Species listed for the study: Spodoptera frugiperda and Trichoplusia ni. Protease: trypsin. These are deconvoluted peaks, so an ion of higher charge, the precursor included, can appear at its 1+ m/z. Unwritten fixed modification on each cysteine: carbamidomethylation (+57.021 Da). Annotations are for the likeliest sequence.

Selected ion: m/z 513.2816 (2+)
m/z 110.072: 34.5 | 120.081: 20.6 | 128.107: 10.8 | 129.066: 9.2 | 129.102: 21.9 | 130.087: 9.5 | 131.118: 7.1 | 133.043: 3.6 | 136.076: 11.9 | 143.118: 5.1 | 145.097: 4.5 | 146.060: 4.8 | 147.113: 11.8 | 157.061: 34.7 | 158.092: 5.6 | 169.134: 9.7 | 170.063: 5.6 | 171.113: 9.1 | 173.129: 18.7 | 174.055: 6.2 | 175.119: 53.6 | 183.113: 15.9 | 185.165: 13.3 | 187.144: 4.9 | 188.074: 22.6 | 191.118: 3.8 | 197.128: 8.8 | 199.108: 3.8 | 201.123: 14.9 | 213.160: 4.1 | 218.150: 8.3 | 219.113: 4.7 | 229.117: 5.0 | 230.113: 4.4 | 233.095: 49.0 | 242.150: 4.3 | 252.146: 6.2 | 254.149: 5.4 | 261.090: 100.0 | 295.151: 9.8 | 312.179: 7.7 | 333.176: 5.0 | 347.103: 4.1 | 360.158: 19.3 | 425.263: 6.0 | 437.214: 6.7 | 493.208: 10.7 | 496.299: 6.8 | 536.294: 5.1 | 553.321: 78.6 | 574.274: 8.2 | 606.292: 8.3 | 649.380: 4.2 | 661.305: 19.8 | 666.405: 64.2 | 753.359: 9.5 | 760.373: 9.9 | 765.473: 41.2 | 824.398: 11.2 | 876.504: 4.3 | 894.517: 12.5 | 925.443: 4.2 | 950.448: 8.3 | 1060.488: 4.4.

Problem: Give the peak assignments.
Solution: b2 261.090, y5 553.321, y6 666.405, y1 175.119, a2 233.095, y7 765.473, Imm-H 110.072, b3 360.158, internal-EV-CO 201.123, internal-VL-CO 185.165, y8 894.517, y2-NH3 295.151, internal-GA 129.066, internal-LG 171.113, y2 312.179, y4 496.299, y3 425.263, y1-NH3 158.092, internal-LG-CO 143.118, y5-NH3 536.294, internal-EV 229.117, y8-H2O 876.504, internal-LGA 242.150, y6-NH3 649.380, internal-VL 213.160

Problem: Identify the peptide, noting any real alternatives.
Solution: MEVLGALHR (prob. 0.99)